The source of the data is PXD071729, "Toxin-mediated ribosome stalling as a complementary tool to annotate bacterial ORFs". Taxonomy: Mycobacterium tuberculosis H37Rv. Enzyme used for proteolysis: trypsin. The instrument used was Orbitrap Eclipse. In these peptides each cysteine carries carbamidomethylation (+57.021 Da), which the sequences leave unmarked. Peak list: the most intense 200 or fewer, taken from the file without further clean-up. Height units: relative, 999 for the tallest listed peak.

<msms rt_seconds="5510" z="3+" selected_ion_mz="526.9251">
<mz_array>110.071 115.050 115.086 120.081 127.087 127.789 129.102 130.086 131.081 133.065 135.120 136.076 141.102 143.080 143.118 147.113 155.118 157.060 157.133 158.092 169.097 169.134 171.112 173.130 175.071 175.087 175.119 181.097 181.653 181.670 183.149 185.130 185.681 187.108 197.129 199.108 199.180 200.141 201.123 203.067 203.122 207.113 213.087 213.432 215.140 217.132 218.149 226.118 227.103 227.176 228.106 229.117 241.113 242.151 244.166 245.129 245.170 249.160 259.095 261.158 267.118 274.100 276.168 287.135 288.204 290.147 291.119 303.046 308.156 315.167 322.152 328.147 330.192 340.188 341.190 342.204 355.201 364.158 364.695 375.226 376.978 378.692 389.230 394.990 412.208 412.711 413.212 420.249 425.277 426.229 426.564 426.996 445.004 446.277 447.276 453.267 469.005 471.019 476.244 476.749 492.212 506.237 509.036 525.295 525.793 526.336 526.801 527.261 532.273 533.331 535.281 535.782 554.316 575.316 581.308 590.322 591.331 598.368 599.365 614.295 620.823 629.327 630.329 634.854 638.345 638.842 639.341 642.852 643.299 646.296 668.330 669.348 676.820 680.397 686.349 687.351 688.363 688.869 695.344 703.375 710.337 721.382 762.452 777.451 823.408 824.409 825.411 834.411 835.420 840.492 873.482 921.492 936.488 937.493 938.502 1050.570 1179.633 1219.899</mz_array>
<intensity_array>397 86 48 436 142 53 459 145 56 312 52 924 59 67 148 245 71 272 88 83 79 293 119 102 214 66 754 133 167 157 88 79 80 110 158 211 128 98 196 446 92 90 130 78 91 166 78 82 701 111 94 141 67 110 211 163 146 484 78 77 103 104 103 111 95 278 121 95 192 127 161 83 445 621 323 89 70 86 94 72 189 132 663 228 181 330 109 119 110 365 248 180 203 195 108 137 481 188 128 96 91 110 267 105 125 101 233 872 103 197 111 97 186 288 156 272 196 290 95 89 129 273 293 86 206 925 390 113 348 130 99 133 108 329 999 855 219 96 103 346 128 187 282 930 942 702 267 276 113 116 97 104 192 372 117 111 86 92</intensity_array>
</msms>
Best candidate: SGEMVAAVMQEGLTR
Posterior probability: 90%
PTMs: none; Molecular formula: C64H111N19O23S2; Calculated mass: 1577.7542 Da; Intensity explained: 13%; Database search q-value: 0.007; From protein: Probable acyl-CoA thioesterase II TesB2 (TEII) (tesB2, I6X4S7); Species: Mycobacterium tuberculosis; Neutral mass: 1577.753 Da; Order not shown by the fragments: S1-E3, M4-A7, G12-L13
Peak identities: [(175.119, "y1"), (276.168, "y2"), (446.277, "y4"), (575.316, "y5"), (703.375, "y6"), (834.411, "y7"), (274.100, "b3"), (646.296, "b7"), (158.092, "y1-NH3"), (686.349, "y6-NH3"), (447.276, "y4 M+1"), (687.351, "y6-NH3 M+1"), (835.420, "y7 M+1")]
Probably co-isolated: SDVPELIHGPLEDR (3+), giving b2 203.067, y2 290.147, y4 532.273, y5 629.327, y7 823.408, y8 936.488